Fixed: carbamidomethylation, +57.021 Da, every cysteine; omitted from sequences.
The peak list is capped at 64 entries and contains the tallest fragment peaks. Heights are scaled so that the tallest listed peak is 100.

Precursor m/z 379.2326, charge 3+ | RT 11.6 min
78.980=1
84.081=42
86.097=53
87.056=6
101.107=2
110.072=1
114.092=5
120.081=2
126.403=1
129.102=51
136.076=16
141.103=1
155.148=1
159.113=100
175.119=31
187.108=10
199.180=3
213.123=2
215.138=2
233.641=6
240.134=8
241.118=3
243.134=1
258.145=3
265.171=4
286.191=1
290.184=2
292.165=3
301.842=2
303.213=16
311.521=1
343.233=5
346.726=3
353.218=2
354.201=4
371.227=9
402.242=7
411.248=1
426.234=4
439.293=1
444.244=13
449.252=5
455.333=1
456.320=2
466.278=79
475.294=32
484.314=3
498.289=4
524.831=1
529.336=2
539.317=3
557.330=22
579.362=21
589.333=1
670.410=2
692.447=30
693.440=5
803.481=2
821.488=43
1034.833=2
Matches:
#1 SVKELIYKR - 0.99
Chemical formula: C52H90N14O14
Monoisotopic mass: 1134.6761 Da
Error: -0.1 ppm
Intensity explained: 84%
Bond coverage: 8 of 8
Protein's organism: Sordaria macrospora
Order not fixed by the main ion series: none
Peak identities: 159.113 a2, 466.278 y3, 86.097 imm L/I, 821.488 y6, 84.081 imm K-NH3, 475.294 y7^2, 175.119 y1, 692.447 y5, 557.330 b5, 579.362 y4, 303.213 y2, 136.076 imm Y, 444.244 b4, 187.108 b2, 371.227 KEL internal, 240.134 KE-H2O internal, 402.242 y6-H2O^2, 233.641 y3^2, 449.252 y3-NH3, 426.234 b4-H2O, 258.145 KE internal, 292.165 YK internal, 539.317 b5-H2O, 346.726 y5^2, 484.314 KELI internal, 290.184 y4^2, 353.218 KEL-H2O internal, 670.410 b6, 803.481 y6-H2O, 215.138 EL-CO internal, 529.336 a5, 101.107 imm K, 286.191 y2-NH3, 524.831 y8^2, 411.248 y6^2, 243.134 EL internal

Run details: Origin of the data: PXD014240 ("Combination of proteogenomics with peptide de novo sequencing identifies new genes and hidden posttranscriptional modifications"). The sample is from Sordaria macrospora. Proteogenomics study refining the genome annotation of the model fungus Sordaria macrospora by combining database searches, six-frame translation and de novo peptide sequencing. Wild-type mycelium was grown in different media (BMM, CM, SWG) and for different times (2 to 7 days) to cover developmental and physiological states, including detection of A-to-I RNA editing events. Sample details: strain: R19027 (wild type); genotype: wild type; genome: PRJNA391581; material: mycelium; time: 7 days; medium: BMM liquid medium; method: trypsin digestion, pH 8. The sample was digested using trypsin.